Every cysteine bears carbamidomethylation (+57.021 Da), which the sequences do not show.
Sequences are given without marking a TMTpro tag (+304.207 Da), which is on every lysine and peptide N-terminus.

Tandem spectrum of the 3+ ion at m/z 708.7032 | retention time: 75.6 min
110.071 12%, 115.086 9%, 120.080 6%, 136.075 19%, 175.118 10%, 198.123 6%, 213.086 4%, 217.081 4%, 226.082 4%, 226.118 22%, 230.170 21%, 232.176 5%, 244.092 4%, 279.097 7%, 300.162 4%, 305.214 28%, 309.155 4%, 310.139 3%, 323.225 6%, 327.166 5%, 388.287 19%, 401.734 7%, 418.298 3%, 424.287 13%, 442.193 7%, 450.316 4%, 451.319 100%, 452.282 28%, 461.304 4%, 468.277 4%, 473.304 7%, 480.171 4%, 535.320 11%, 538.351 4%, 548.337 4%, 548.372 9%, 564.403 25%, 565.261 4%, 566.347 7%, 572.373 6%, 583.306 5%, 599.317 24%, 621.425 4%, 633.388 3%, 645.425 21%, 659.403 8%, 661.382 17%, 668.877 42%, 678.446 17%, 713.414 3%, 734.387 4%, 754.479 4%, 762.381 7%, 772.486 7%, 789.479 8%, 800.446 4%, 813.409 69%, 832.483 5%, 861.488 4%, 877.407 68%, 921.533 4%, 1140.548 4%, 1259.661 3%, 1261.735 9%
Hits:
1. FM[Oxidation]YDPQTDQNIK (firm, 99%)
PTMs: oxidation on M2 | Formula: C82[13C]14H148N18[15N]4O29S | Explained intensity: 62% | Source protein: Ubiquitin carboxyl-terminal hydrolase 7 (Usp7, Q6A4J8) | Residues: 410-421
Fragment annotation: 451.319 [y1]; 564.403 [y2]; 678.446 [y3]; 921.533 [y5]; 452.282 [b1]; 599.317 [b2]; 762.381 [b3]; 877.407 [b4]; 789.479 [y4-NH3]; 535.320 [b2-CH4SO]; 813.409 [b4-CH4SO]; 424.287 [a1]; 734.387 [a3]; 198.123 [internal-PQ-CO]; 213.086 [internal-DP]; 217.081 [internal-TD]; 226.118 [internal-PQ]; 244.092 [internal-DQ]; 279.097 [internal-YD]; 309.155 [internal-PQT-H2O]; 327.166 [internal-PQT]; 442.193 [internal-DPQT]; 120.080 [F immonium]; 136.075 [Y immonium]; 305.214 [intact tag]

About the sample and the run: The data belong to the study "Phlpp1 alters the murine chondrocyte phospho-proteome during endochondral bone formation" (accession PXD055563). Organism of origin: Mus musculus. The sample: material: chondrocytes; extract: total protein (unenriched); fraction: 04. Enzymatic digestion was performed using trypsin. The measurements were made on Orbitrap Fusion Lumos.